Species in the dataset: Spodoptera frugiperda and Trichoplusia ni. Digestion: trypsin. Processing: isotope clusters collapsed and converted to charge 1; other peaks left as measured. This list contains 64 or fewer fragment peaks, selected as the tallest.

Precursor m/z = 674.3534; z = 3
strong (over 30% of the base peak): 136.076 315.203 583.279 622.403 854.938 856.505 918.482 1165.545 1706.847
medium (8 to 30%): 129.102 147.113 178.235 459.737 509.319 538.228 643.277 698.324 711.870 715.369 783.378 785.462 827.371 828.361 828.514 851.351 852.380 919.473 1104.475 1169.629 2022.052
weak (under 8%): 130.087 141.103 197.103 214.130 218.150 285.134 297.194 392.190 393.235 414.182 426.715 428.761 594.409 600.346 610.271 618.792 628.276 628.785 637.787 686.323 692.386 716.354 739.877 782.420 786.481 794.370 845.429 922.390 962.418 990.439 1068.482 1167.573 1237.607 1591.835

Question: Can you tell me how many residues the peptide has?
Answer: Its length is 19 residues.

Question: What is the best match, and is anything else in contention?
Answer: GRPVVLYAPSEHDGLDPAK
Conf.: very strong, 99%

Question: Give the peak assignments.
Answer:
* 129.102 = y1-H2O
* 130.087 = y1-NH3
* 136.076 = Imm-Y
* 147.113 = y1
* 197.103 = b2-NH3
* 214.130 = b2
* 218.150 = y2
* 297.194 = y3-H2O
* 315.203 = y3
* 393.235 = b7++
* 426.715 = y8++
* 428.761 = b8++
* 509.319 = b5
* 583.279 = y11++
* 594.409 = a6
* 600.346 = y6
* 618.792 = y12++
* 622.403 = b6
* 698.324 = y7-NH3
* 715.369 = y7
* 739.877 = b14++
* 785.462 = b7
* 828.514 = a8
* 845.429 = b16-NH3++
* 856.505 = b8
* 1068.482 = y10
* 1165.545 = y11
* 1169.629 = b11
* 1591.835 = b15
* 1706.847 = b16

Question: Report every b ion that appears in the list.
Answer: b2, b5, b6, b7, b8, b11, b14, b15 and b16.

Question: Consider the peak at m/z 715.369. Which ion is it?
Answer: The peak at m/z 715.369 is the ion y7, which here means the last 7 residues (DGLDPAK), charge 1+.